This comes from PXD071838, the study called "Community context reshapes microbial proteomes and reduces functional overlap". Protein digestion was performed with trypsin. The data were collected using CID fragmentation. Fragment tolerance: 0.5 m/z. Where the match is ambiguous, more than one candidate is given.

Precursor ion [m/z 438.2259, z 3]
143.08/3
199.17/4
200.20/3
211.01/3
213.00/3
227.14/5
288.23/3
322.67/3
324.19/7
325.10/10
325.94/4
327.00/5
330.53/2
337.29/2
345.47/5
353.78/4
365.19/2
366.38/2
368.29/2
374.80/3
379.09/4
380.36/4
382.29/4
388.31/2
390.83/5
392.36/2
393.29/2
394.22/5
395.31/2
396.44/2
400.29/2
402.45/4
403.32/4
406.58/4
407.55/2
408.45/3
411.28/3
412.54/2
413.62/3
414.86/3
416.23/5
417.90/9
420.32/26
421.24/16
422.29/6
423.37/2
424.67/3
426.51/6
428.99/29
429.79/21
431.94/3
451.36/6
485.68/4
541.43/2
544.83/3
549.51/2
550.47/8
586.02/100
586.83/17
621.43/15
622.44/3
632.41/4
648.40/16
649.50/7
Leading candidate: AAAEHEGPVYIR (prob. 99%)
Mods: none; Molecular formula: C58H89N17O18; Theoretical neutral mass: 1311.6571 Da; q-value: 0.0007; Protein match: Transketolase (SAMN02745229_00876, A0A1M5V571); Residues: 153-164; Protein's organism: Butyrivibrio fibrisolvens; Precursor neutral mass: 1311.656 Da; Order not fixed by the main ion series: A3-V9, I11-R12
Fragment assignments:
y2 +IR 288.23
y3 +Y 451.36
y10 2+ 586.02
y11 2+ +A 621.43
b2 +AA 143.08
b7-H2O 648.40
b4-H2O or b7-H2O 2+ 325.10
y4 or y9 2+ 550.47
b7-H2O isotope 649.50